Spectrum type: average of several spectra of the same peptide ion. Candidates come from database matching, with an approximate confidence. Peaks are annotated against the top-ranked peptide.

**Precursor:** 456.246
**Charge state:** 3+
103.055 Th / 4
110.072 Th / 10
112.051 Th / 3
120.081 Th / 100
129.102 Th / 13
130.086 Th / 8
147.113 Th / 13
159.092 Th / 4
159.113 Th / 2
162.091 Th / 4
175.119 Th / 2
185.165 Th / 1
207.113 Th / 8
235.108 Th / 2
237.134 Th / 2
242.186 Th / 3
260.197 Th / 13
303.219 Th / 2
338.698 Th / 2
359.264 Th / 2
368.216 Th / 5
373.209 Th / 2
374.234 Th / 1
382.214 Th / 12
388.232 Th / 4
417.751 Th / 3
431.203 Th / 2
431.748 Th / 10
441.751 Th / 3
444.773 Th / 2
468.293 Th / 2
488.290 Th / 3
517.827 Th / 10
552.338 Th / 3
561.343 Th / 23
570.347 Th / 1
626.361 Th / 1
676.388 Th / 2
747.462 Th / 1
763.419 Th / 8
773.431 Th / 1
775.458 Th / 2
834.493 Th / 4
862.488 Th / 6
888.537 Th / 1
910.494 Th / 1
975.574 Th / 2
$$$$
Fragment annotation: 147.113 y1; 260.197 y2; 359.264 y3; 235.108 b2; 129.102 y1-H2O; 130.086 y1-NH3; 242.186 y2-H2O; 468.293 y8-H3PO4^2; 517.827 y9-H3PO4^2; 561.343 y10-H3PO4^2; 773.431 b7-H3PO4; 910.494 b8-H3PO4; 207.113 a2; 237.134 internal HV; 110.072 imm. H; 120.081 imm. F
ID: FSVSRLT(+79.97)HVLK, 0.55 / FSVS(+79.97)RLTHVLK, 0.45
Protein match: DNA topoisomerase 4 subunit B (parE, P20083)

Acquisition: Material from Escherichia coli was analysed. Dissociation method: HCD.